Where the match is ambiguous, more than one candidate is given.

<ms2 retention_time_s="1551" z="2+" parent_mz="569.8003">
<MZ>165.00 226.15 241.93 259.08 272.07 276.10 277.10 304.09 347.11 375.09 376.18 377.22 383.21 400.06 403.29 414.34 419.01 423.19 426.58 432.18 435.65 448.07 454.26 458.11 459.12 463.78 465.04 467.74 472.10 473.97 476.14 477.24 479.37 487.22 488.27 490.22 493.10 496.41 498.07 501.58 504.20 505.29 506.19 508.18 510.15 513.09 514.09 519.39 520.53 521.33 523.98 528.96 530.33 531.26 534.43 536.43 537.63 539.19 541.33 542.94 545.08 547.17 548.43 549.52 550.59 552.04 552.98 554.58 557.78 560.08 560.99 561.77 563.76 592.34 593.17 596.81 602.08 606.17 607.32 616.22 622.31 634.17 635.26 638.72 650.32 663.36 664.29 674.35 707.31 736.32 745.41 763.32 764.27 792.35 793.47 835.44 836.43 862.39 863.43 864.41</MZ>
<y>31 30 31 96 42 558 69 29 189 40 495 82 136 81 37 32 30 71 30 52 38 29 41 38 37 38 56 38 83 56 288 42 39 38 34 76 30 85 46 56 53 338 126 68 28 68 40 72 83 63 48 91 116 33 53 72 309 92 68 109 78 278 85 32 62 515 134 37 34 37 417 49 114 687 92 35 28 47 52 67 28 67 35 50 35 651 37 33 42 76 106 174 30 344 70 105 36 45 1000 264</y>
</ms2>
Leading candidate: FQAEASEK[TMT6plex]
Probability: 99%
Modifications: a TMT 6/10/11-plex tag on K8
Calculated mass: 1137.5869 Da
Precursor mass error: -0.7 ppm
Matched intensity: 57%
Measured neutral mass: 1137.586 Da
Matched peaks:
259.08  b(2)-NH3
276.10  b(2)
347.11  b(3)
376.18  y(1)
377.22  y(1) M+1
476.14  b(4)
477.24  b(4) M+1
496.41  y(7)++
505.29  y(2)
506.19  y(2) M+1
547.17  b(5)
560.99  prec-H2O++
592.34  y(3)
593.17  y(3) M+1
616.22  b(6)-H2O
634.17  b(6)
635.26  b(6) M+1
663.36  y(4)
664.29  y(4) M+1
763.32  b(7)
764.27  b(7) M+1
792.35  y(5)
793.47  y(5) M+1
863.43  y(6)
864.41  y(6) M+1

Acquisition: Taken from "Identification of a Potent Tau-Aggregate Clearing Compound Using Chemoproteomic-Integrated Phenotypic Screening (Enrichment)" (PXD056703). Species sampled: Homo sapiens. The sample: strain: SH-SY5Y; material: cell lysate; extract: streptavidin enrichment of probe-labelled proteins. The digestion used trypsin. Fragment spectra were generated by CID and measured on Orbitrap Fusion Lumos. Expect fragment mass errors of up to 0.5 m/z.